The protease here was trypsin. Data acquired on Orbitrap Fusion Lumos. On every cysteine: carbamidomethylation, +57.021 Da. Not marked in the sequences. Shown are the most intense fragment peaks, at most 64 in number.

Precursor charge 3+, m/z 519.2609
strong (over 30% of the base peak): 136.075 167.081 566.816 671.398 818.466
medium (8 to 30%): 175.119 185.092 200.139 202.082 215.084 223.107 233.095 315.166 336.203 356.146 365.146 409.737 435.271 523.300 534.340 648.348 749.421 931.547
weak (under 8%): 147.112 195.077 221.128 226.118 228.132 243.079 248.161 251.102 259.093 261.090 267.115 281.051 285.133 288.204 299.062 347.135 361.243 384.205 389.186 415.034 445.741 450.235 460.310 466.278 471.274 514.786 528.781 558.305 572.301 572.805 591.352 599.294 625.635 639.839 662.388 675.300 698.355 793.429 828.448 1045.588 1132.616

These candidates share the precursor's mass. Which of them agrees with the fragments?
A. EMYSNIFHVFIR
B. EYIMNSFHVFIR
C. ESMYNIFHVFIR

Candidate A.

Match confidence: 0.99
Peak identities: 136.075 Y immonium; 175.119 y1; 200.139 internal NI-CO; 202.082 internal SN; 223.107 internal YS-CO; 228.132 internal NI; 233.095 a2; 243.079 b2-H2O; 251.102 internal YS; 261.090 b2; 285.133 internal FH; 288.204 y2; 315.166 internal SNI; 336.203 y5++; 347.135 internal YSN-H2O; 365.146 internal YSN; 384.205 internal FHV; 409.737 y6++; 435.271 y3; 466.278 y7++; 514.786 y8-NH3++; 523.300 y8++; 534.340 y4; 558.305 y9-NH3++; 566.816 y9++; 639.839 y10-NH3++; 648.348 y10++; 671.398 y5; 818.466 y6; 931.547 y7; 1045.588 y8; 1132.616 y9